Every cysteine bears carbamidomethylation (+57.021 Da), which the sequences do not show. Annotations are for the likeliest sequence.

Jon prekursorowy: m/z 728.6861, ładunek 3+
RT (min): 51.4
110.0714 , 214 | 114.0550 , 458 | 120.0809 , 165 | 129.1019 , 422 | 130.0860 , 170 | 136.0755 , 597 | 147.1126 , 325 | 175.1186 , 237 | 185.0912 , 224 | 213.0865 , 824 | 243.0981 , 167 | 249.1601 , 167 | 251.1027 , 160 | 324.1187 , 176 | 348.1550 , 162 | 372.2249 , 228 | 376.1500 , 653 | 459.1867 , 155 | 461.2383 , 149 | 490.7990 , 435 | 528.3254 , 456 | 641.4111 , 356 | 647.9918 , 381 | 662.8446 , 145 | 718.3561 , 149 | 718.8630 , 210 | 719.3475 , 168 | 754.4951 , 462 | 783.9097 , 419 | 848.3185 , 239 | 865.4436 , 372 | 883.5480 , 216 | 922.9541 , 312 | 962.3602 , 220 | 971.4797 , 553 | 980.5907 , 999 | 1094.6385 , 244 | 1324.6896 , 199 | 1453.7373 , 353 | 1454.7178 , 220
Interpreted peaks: 147.11 is y1, 372.22 is y3, 528.33 is y4, 641.41 is y5, 754.50 is y6, 883.55 is y7, 980.59 is y8, 490.80 is y8 2+, 1094.64 is y9, 1324.69 is y11, 662.84 is y11 2+, 1453.74 is y12, 783.91 is y13 2+, 865.44 is y14 2+, 922.95 is y15 2+, 971.48 is y16 2+, 647.99 is y16 3+, 114.06 is b1, 243.10 is b2, 129.10 is y1-H2O, 130.09 is y1-NH3, 718.36 is y12-H2O 2+, 718.86 is y12-NH3 2+, 185.09 is internal PD-CO, 213.09 is internal PD, 376.15 is internal PDY, 136.08 is Y immonium
Best hit: (ac)-AEPDYIEDDNPELIRPQK (0.99)
Modified residues: acetylation on the N-terminus
Calculated mass: 2183.0382 Da
Intensity explained: 81%
Cleavages seen: 15 of 17
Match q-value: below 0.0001

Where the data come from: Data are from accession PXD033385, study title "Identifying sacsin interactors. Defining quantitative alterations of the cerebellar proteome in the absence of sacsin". Species listed for the study: Homo sapiens and Mus musculus. For digestion, trypsin was used. Precursor fragmentation: HCD.